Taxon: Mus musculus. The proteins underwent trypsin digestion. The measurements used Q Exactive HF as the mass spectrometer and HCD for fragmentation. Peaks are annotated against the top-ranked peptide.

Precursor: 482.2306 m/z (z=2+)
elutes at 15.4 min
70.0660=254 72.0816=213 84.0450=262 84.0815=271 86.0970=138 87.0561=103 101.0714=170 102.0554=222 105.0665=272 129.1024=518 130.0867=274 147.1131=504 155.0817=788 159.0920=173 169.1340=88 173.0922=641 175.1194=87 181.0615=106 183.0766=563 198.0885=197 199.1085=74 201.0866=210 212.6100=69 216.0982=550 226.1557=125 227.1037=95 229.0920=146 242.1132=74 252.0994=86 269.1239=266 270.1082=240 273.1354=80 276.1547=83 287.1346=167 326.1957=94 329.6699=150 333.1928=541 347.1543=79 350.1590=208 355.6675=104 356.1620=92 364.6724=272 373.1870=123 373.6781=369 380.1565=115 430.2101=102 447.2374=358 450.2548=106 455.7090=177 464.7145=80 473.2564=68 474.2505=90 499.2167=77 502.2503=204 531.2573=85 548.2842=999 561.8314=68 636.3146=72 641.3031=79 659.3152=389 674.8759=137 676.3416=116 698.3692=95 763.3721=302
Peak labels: 147.1131 -> y(1); 333.1928 -> y(2); 447.2374 -> y(3); 548.2842 -> y(4); 676.3416 -> y(5); 763.3721 -> y(6); 201.0866 -> b(2); 129.1024 -> y(1)-H2O; 130.0867 -> y(1)-NH3; 430.2101 -> y(3)-NH3; 531.2573 -> y(4)-NH3; 659.3152 -> y(5)-NH3; 329.6699 -> y(5)-H2O^2; 373.1870 -> y(6)-H2O^2; 373.6781 -> y(6)-NH3^2; 183.0766 -> b(2)-H2O; 270.1082 -> b(3)-H2O; 499.2167 -> b(5)-H2O; 102.0554 -> a(1); 173.0922 -> a(2); 198.0885 -> int(SQ-H2O); 216.0982 -> int(SQ); 269.1239 -> int(ASQ-H2O); 287.1346 -> int(ASQ); 84.0450 -> imm E-H2O; 84.0815 -> imm K-NH3; 87.0561 -> imm N; 101.0714 -> imm Q; 159.0920 -> imm W
Proposed peptide: EASQTNWK
Assignment confidence: secure
Mods: none | Formula: C41H62N12O15 | Calculated mass: 962.4458 Da | Mass error: +0.9 ppm | Share of listed intensity explained: 65% | Protein: Titin (Ttn, A2ASS6) | Location: 29487-29494 | Protein's organism: Mus musculus | Observed mass: 962.447 Da